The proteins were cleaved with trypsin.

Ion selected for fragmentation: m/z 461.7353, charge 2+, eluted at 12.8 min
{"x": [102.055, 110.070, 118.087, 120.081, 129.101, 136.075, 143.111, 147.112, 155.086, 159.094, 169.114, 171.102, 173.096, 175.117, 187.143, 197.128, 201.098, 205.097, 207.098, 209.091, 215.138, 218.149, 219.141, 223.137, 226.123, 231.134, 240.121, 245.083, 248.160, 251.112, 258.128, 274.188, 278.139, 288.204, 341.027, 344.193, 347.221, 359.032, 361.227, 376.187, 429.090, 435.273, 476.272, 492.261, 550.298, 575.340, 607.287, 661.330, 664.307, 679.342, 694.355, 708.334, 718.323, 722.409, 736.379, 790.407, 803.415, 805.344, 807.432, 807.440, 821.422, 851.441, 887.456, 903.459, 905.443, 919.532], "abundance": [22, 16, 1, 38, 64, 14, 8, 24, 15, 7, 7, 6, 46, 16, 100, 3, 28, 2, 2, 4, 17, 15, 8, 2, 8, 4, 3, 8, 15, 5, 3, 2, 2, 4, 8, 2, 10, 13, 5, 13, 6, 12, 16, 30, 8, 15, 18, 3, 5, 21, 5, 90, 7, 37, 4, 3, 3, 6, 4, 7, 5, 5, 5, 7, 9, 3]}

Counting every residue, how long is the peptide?
It contains 8 residues.

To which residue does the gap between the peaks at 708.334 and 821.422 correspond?
The observed gap, 113.088, agrees with the residue mass of leucine or isoleucine (L/I), 113.084.

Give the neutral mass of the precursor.
921.456 Da, which is the difference m/z − 1.00728 multiplied by 2.

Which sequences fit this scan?
TLTDMSVR
Match confidence: secure

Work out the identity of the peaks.
175.117 -> y1 | 274.188 -> y2 | 361.227 -> y3 | 492.261 -> y4 | 607.287 -> y5 | 708.334 -> y6 | 821.422 -> y7 | 215.138 -> b2 | 344.193 -> y3-NH3 | 803.415 -> y7-H2O | 197.128 -> b2-H2O | 187.143 -> a2

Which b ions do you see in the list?
b2.